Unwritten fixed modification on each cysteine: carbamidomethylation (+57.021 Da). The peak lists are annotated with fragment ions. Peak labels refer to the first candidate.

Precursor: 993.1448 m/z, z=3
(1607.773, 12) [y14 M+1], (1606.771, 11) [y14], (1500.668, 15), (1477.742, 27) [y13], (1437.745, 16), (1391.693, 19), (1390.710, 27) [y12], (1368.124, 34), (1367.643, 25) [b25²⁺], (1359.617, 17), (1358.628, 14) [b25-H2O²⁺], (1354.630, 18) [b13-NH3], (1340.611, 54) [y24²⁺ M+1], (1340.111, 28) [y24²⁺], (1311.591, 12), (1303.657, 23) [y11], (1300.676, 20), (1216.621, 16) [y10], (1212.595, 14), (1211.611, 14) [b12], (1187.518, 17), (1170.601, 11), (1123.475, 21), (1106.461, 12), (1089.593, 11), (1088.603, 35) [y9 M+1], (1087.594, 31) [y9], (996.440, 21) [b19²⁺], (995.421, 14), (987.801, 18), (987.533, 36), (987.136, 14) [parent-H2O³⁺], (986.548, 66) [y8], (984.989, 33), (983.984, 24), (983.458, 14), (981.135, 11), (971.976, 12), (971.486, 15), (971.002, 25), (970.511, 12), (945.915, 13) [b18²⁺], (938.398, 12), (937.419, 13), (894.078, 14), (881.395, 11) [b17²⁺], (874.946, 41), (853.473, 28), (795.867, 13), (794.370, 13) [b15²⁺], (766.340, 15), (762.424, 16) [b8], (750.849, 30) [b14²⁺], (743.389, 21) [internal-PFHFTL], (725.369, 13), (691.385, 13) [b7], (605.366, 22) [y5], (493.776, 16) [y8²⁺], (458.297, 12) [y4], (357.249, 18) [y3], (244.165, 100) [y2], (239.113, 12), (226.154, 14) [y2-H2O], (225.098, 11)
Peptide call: LGKPSAHASQSFCESSSETPFHFTLPK, firm
Mods: only the fixed ones
Theoretical neutral mass: 2976.4076 Da
Mass error: +1.7 ppm
Backbone bonds with an ion: 15 of 26
Neutral mass: 2976.413 Da
Residues whose order the peaks leave open: L1-K3, P4-H7, S9-F12, P20-H22, P26-K27

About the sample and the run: The sample was prepared from Homo sapiens. Recorded for this sample: strain: LoVo. Protease: trypsin. Fragmentation by HCD.